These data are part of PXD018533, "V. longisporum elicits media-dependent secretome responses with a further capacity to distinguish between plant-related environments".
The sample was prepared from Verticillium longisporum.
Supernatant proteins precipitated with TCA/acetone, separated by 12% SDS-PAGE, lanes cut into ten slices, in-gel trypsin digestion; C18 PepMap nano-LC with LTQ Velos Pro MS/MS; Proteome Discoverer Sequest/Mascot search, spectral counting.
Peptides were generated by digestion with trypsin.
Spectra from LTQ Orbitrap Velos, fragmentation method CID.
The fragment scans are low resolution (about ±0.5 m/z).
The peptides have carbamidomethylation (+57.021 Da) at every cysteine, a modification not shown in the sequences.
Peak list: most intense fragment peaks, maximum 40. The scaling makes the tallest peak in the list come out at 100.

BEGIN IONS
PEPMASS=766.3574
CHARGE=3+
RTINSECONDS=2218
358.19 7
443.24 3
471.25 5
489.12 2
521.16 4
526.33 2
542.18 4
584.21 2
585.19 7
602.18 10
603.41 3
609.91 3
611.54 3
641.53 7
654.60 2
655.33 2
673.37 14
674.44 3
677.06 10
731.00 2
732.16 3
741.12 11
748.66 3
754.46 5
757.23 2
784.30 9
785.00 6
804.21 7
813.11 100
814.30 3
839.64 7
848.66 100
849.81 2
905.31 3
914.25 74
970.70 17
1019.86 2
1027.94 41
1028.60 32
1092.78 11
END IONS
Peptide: IEDLMAGSQALQDQADAHGGNR - 99%
Theoretical neutral mass: 2296.0502 Da; Mass error: +0.1 ppm; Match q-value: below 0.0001; Neutral mass: 2296.050 Da; Order not fixed by the main ion series: A10-R22
Peak labels:
b3	358.19
b4	471.25
b5-18	584.21
b5	602.18
b6-18	655.33
b6	673.37
b6 isotope	674.44
y13^2	677.06
y14^2	741.12
y15^2	784.30
y16^2	813.11
y17^2	848.66
y18^2	914.25
y19^2	970.70
y20^2	1027.94
y21^2	1092.78